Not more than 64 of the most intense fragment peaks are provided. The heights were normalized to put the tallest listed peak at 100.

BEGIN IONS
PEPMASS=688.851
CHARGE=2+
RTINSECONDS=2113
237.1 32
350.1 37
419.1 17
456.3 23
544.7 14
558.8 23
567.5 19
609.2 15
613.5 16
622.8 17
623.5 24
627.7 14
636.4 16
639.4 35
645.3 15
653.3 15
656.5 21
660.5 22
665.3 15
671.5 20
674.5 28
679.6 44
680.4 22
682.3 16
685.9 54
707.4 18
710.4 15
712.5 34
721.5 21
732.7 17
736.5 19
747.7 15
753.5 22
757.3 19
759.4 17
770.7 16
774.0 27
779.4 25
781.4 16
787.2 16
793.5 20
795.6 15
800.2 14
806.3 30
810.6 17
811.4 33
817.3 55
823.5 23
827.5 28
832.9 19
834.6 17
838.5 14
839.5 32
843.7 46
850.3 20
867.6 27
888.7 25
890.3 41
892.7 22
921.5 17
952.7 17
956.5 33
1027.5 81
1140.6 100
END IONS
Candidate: VHLAEDGAQPPSR
Confidence: 0.99
Molecular formula: C58H93N19O20; Backbone bonds with an ion: 8 of 12; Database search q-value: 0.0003; From protein: Microtubule-associated protein 6 (MAP6, A0A6J0V473); Location: 232-244; Protein's organism: Pogona vitticeps; Order taken from the database: G7-A8, P10-R13
Marked peaks: y4 (456.3), y7 (712.5), y8 (827.5), y9 (956.5), y10 (1027.5), y11 (1140.6), y12^2 (639.4), b2 (237.1), b3 (350.1), b6 (665.3), b8 (793.5), b9 (921.5), parent-18^2 (679.6)

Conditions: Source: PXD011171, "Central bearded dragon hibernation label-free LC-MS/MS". The sample comes from Pogona vitticeps. The protease here was trypsin. Instrument: Orbitrap Fusion Lumos. Fragments were measured at unit resolution, so match them within 0.5 m/z.